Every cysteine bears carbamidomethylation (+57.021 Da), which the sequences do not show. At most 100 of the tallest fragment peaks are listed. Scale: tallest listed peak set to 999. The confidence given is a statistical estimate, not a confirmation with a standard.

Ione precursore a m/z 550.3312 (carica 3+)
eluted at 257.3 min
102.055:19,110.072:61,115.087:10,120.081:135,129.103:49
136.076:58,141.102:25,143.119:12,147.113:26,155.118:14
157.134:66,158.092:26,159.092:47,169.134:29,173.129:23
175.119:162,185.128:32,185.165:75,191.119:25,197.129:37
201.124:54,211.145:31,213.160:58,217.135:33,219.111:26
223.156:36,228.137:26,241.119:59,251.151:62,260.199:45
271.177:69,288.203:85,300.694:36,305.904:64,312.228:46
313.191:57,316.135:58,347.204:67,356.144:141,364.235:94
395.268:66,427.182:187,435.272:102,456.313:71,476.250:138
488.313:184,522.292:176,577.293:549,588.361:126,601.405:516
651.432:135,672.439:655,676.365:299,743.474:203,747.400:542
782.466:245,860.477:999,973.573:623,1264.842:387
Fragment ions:
175.119	y1
347.204	y3
476.250	y4
577.293	y5
676.365	y6
747.400	y7
860.477	y8
973.573	y9
185.128	b2
313.191	b3
158.092	y1-NH3
157.134	a2
173.129	internal-VT-CO
201.124	internal-VT
223.156	internal-LH-CO
251.151	internal-LH
364.235	internal-ILH
435.272	internal-HLLA
102.055	imm. E
110.072	imm. H
Likeliest peptide: ALQILHLLAVTEATR
How sure: secure, 99%
Monoisotopic mass: 1647.9672 Da
Mass error: +2.8 ppm
Share of listed intensity explained: 48%
Cleavages seen: 10 of 14
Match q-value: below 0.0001
Measured neutral mass: 1647.972 Da
Residues the ladder does not order: A1-L2, I4-H6, A13-T14

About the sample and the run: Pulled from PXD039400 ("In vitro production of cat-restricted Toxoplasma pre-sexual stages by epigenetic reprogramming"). The study covers Homo sapiens and Toxoplasma gondii RH. Experimental condition: strain: RH AP2XII-1 mAID / AP2XI-2 mAID; material: infected human foreskin fibroblast cells; genotype: AP2XII-1 and AP2XI-2 conditional double knockdown (auxin-inducible degron); treatment: indole-3-acetic acid (AP2 depletion); time: 48 h; medium: DMEM with 10% fetal bovine serum. The peptides result from digestion with trypsin. Measured on Q Exactive HF.